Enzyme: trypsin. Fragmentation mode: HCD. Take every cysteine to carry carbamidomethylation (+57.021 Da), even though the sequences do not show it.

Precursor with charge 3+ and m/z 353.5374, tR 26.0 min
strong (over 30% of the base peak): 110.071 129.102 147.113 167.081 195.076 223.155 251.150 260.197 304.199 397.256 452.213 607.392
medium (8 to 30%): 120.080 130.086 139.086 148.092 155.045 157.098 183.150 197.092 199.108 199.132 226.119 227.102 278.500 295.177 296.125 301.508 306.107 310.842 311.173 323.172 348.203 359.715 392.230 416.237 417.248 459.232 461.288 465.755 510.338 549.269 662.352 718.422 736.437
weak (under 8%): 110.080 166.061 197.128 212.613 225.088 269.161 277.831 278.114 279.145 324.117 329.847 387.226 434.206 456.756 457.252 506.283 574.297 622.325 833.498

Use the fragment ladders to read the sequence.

For the precursor at m/z 353.5374 in charge state 3+, the neutral mass is 1057.590 Da.

In the y series, reading runs from the C-terminus and begins at water plus a proton (19.018):
y1 147.113: +128.095 = K
y2 260.197: +113.084 = L/I
y3 397.256: +137.059 = H
y4 510.338: +113.082 = L/I
y5 607.392: +97.054 = P
y6 736.437: +129.045 = E
y7 833.498: +97.061 = P
MH+ exceeds the last y ion by 225.10, corresponding to perhaps P + Q (order unknown)

Starting from a proton (1.007), the b series reads from the N-terminus:
b ion 157.098: +156.091 = perhaps R, or G + V (order unknown)
b ion 226.119: +69.021 = S(-18.01)
b ion 323.172: +97.053 = P
b ion 452.213: +129.041 = E
b ion 549.269: +97.056 = P
b ion 662.352: +113.083 = L/I
Gap from the last b ion to MH+ - H2O: 378.24 = a gap that this step does not resolve

These singly charged ions give only part of the sequence: [156.091 Da]S(-h2o)PEPLHLK. Leu and Ile weigh the same, so both are written L.

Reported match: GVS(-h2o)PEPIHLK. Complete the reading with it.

GV weighs 156.090, for the gap of 156.091.
Calculated mass 1057.592 Da; observed 1057.590 Da.

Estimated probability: 85%
Identified fragments:
immonium H	110.071
a2	129.102
y1-NH3	130.086
b2-H2O	139.086
y1	147.113
b2	157.098
int(S(-h2o)P)	167.081
int(PE-CO)	199.108
y3²⁺	199.132
int(IH-CO)	223.155
b3	226.119
int(PE)	227.102
int(IH)	251.150
y2	260.197
int(S(-h2o)PE-H2O)	278.114
y7³⁺	278.500
a4	295.177
int(S(-h2o)PE)	296.125
y8³⁺	301.508
y5²⁺	304.199
b4	323.172
int(PIH)	348.203
y6-H2O²⁺	359.715
y3	397.256
y7²⁺	417.248
b5-H2O	434.206
b5	452.213
b9²⁺	456.756
int(PIHL)	461.288
y4	510.338
b6	549.269
int(PEPIH)	574.297
y5	607.392
b7	662.352
y6-H2O	718.422
y6	736.437
y7	833.498